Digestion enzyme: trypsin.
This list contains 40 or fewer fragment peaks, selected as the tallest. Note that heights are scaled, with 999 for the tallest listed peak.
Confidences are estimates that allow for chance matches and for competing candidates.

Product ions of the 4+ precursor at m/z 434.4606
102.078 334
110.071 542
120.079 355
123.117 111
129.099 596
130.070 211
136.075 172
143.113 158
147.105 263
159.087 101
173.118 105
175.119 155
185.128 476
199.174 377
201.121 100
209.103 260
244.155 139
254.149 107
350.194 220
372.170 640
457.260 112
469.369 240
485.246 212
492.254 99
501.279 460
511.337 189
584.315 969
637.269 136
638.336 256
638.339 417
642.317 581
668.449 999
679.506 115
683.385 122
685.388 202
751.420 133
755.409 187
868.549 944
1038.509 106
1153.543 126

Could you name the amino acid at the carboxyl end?
R (arginine).

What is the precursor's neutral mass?
1733.813 Da, obtained as 4 × (m/z − 1.00728).

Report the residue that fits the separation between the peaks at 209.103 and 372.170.
A difference of 163.067 is observed; it matches tyrosine (Y), residue mass 163.063.

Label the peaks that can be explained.
y1 at 175.119, y5 at 501.279, y6 at 638.336, y7 at 751.420, y10 at 1038.509, y11 at 1153.543, b2 at 209.103, b3 at 372.170, b4 at 485.246, a4 at 457.260, Imm-H at 110.071, Imm-Y at 136.075

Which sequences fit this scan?
AHYIPDDGDIHGAPTR (very strong)

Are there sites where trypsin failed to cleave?
Count: 0.